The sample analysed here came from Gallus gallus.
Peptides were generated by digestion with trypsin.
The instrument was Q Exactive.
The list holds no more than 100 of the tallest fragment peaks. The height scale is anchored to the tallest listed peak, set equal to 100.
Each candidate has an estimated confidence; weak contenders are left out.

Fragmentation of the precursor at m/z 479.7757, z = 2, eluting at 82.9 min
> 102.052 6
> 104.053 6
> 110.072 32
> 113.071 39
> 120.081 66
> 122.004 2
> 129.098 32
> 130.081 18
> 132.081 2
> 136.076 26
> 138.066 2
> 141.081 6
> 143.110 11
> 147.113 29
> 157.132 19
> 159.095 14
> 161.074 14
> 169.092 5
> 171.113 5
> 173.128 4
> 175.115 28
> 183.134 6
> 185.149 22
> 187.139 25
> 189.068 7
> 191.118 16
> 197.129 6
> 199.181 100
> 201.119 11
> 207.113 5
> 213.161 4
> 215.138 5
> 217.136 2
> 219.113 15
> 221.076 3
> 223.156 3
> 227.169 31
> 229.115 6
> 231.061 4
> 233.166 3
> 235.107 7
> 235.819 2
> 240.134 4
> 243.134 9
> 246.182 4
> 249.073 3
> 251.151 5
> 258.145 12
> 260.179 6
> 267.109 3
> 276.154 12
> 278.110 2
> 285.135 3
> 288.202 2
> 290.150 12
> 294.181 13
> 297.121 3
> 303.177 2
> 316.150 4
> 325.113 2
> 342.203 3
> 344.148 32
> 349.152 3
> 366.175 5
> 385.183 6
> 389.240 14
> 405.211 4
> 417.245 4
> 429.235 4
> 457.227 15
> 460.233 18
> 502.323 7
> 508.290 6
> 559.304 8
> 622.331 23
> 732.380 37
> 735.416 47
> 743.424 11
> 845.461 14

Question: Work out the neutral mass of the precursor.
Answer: Neutral mass = 2 × (m/z − 1.00728) = 957.537 Da.

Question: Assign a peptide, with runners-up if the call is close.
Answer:
  LIDDILEK	99%

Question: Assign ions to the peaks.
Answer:
147.113,y1+
199.181,a2+
258.145,y2-H2O+
276.154,y2+
342.203,b3+
344.148,internal-IDD
389.240,y3+
429.235,a4+
457.227,b4+
502.323,y4+
732.380,y6+
845.461,y7+

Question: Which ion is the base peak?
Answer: m/z: 199.181 | Ion: a2+ | Description: the first 2 residues (LI), charge 1+, minus CO